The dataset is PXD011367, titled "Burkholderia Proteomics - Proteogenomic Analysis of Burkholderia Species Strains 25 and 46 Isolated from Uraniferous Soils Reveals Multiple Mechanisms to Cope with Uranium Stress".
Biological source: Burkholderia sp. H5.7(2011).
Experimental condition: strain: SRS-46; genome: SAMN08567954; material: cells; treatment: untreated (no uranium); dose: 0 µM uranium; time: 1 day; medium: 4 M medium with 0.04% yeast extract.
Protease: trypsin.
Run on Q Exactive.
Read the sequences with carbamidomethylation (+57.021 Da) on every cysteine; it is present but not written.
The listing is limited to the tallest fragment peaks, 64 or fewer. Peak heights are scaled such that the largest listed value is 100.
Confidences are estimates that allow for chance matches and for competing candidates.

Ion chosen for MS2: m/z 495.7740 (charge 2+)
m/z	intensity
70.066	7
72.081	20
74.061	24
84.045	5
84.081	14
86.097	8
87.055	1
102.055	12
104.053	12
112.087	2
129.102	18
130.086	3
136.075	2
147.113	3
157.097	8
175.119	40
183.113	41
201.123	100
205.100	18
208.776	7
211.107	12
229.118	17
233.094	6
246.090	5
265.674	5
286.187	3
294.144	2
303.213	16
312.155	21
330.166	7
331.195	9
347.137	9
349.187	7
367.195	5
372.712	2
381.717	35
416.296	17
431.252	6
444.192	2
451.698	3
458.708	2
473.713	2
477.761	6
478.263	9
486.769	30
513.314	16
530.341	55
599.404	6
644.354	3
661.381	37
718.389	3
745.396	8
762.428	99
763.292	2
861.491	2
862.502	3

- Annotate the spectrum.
  72.081	immonium V
74.061	immonium T
84.045	immonium E-H2O
84.081	immonium K-NH3
86.097	immonium L/I
87.055	immonium N
102.055	a1
104.053	immonium M
112.087	immonium R-NH3
175.119	y1
201.123	a2
205.100	TM-CO internal
211.107	b2-H2O
229.118	b2
233.094	TM internal
246.090	MN internal
265.674	y4^2
286.187	y2-NH3
303.213	y2
312.155	b3-H2O
330.166	b3
331.195	y5^2
347.137	TMN internal
372.712	y6-H2O^2
381.717	y6^2
416.296	y3
431.252	y7^2
486.769	parent-H2O^2
513.314	y4-NH3
530.341	y4
644.354	y5-NH3
661.381	y5
745.396	y6-NH3
762.428	y6
861.491	y7

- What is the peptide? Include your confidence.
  {"EVTMNIKR": "99%"}